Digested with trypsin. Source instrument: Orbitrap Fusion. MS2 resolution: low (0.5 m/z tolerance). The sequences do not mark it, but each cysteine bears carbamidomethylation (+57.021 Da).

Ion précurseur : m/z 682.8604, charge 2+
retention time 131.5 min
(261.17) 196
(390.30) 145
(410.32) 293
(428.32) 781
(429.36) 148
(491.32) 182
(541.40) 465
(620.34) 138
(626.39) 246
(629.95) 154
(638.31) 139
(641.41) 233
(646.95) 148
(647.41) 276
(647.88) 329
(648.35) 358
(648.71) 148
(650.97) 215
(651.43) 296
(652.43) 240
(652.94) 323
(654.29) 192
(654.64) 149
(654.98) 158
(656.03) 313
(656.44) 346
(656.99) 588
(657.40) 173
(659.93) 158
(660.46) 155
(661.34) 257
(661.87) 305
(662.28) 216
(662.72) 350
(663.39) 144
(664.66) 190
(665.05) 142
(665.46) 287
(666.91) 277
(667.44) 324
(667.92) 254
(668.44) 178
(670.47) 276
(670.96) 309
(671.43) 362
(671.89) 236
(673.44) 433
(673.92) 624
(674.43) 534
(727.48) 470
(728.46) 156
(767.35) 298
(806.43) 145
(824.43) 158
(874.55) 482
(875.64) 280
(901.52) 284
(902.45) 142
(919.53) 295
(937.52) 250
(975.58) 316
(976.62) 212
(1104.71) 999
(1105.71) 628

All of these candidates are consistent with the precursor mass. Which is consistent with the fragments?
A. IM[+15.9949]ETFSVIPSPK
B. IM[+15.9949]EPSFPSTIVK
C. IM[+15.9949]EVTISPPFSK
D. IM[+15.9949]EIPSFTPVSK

Option A. b and y ion matches: 13 for A, 5 for B, 6 for C and 5 for D.

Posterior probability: 0.99
Fragment assignments: b2 261.17, b3 390.30, y4-H2O 410.32, y4 428.32, y4 iso1 429.36, b4 491.32, y5 541.40, b5-H2O 620.34, y11 2+ 626.39, b5 638.31, precursor-H2O 2+ 673.92, y7 727.48, y7 iso1 728.46, b7-H2O 806.43, b7 824.43, y8 874.55, y8 iso1 875.64, b8-H2O 919.53, b8 937.52, y9 975.58, y9 iso1 976.62, y10 1104.71, y10 iso1 1105.71